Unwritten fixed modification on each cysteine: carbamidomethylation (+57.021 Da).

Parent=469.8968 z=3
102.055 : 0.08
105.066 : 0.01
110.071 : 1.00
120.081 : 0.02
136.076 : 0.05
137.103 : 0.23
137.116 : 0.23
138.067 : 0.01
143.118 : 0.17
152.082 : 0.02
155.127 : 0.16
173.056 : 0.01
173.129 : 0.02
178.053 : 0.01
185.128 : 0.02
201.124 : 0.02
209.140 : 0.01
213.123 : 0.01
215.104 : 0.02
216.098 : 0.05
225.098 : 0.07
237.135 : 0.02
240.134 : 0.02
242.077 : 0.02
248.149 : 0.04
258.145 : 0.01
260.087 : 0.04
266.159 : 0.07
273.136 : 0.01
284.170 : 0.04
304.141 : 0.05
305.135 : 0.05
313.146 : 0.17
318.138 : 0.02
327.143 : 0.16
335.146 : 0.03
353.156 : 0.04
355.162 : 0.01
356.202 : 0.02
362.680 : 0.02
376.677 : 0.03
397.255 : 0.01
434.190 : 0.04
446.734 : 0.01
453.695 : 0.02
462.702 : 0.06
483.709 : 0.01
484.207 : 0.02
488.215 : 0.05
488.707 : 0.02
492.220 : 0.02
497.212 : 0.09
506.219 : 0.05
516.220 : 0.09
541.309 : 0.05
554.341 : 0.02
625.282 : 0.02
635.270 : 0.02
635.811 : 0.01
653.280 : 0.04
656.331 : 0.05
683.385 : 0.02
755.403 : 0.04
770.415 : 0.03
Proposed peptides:
- HSQYHVDGSLEK(+8.01) (prob. 0.99)
Modified residues: a heavy SILAC label on K12; Calculated mass: 1406.6670 Da; Precursor mass error: +1.1 ppm; Matched intensity: 73%; Precursor neutral mass: 1406.669 Da; Stretches of unproven order: none
Peak assignments: 102.055: immonium E; 110.071: immonium H; 136.076: immonium Y; 137.116: y1-H2O; 155.127: y1; 173.056: int(DG); 173.129: int(SL-CO); 201.124: int(SL); 209.140: int(HV-CO); 215.104: int(VD); 216.098: int(SQ); 225.098: b2; 237.135: int(HV); 240.134: int(GSL-H2O); 242.077: int(DGS-H2O); 258.145: int(GSL); 260.087: int(DGS); 266.159: y2-H2O; 284.170: y2; 318.138: b5-H2O 2+; 327.143: b5 2+; 335.146: b3-H2O; 353.156: b3; 376.677: b6 2+; 397.255: y3; 434.190: b7 2+; 446.734: y8 2+; 453.695: b8-H2O 2+; 462.702: b8 2+; 497.212: b9-H2O 2+; 506.219: b9 2+; 516.220: b4; 541.309: y5; 625.282: a5; 635.270: b5-H2O; 635.811: y11 2+; 653.280: b5; 656.331: y6; 755.403: y7

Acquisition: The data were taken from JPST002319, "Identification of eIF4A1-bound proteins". Organism of origin: Homo sapiens. Recorded for this sample: strain: HEK293; material: cells; extract: streptavidin pulldown; silac mix: light naive cells vs heavy SBP-tagged eIF4A1-expressing cells. Proteins were digested with trypsin. Tandem mass spectra were obtained on Q Exactive.